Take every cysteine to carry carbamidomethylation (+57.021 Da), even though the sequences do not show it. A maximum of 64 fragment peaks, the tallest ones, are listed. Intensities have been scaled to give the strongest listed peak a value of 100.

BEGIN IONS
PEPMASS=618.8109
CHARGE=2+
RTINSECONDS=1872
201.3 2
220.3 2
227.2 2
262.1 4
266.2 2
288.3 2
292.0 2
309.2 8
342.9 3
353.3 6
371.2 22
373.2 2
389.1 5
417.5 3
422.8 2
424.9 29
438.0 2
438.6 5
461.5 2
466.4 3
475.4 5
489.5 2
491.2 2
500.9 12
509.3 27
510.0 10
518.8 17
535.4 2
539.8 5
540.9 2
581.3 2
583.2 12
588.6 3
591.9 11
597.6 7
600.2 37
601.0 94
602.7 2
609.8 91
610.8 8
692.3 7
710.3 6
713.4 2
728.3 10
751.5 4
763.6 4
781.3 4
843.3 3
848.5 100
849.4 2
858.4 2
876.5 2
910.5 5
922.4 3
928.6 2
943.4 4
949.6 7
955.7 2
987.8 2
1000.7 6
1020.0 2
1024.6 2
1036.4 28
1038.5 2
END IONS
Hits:
1. AESTPEIAEQR(+6) (confidence 99%)
Mods: a heavy SILAC label on R11
Monoisotopic mass: 1235.6089 Da
Error: -1.4 ppm
Intensity explained: 59%
Organism: Mus musculus
Precursor neutral mass: 1235.607 Da
Fragment ions: y2 at 309.2 | b4-H2O at 371.2 | b4 at 389.1 | y7(2+) at 424.9 | y8(2+) at 475.4 | y4-H2O at 491.2 | y4 at 509.3 | y9-H2O(2+) at 510.0 | y9(2+) at 518.8 | y10(2+) at 583.2 | p-H2O(2+) at 609.8 | b7-H2O at 710.3 | b7 at 728.3 | y6 at 751.5 | b8-H2O at 781.3 | y7 at 848.5 | y7 iso1 at 849.4 | b9-H2O at 910.5 | b9 at 928.6 | y8 at 949.6 | y9 at 1036.4

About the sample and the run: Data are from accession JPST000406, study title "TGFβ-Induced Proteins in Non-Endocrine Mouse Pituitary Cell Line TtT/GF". Organism of origin: Mus musculus. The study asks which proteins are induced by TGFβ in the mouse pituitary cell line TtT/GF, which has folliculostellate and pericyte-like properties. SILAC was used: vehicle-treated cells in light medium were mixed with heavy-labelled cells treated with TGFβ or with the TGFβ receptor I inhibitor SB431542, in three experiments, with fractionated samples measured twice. Conditions of this sample: strain: TtT/GF; material: cultured cells; silac mix: vehicle (light) and SB431542 TGFβ receptor I inhibitor (heavy); fraction: fraction 2. Proteins were cut into peptides with trypsin. Acquisition was done on LTQ Orbitrap. The fragment scans are low resolution (about ±0.5 m/z).